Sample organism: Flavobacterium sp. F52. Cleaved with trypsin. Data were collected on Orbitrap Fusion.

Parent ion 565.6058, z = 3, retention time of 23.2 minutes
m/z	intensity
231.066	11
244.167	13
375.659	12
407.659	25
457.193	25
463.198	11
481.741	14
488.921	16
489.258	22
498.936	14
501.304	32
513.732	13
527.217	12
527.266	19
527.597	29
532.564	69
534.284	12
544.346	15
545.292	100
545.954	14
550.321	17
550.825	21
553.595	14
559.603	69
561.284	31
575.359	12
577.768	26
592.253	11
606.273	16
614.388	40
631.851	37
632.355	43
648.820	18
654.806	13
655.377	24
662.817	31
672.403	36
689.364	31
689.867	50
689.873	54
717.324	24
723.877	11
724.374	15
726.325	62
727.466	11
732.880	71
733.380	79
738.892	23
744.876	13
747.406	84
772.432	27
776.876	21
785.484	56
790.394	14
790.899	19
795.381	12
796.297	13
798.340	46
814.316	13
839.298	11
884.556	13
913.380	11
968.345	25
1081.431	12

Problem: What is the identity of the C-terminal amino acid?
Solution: Lysine, symbol K.

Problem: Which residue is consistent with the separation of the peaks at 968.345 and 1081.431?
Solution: The gap is 113.086, which matches leucine or isoleucine (L/I), residue mass 113.084.

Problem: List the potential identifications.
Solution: DDSDYKDELLKEPK (confident, 99%)

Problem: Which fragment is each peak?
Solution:
mz,ion
244.167,y2
501.304,y4
614.388,y5
727.466,y6
550.321,y9++
631.851,y10++
689.364,y11++
732.880,y12++
488.921,y12+++
790.394,y13++
527.266,y13+++
839.298,b7
968.345,b8
1081.431,b9
726.325,b12++
723.877,y12-H2O++
724.374,y12-NH3++
717.324,b12-H2O++
559.603,precursor-H2O+++
489.258,y12+++ M+1
527.597,y13+++ M+1
550.825,y9++ M+1
632.355,y10++ M+1
689.867,y11++ M+1
733.380,y12++ M+1
790.899,y13++ M+1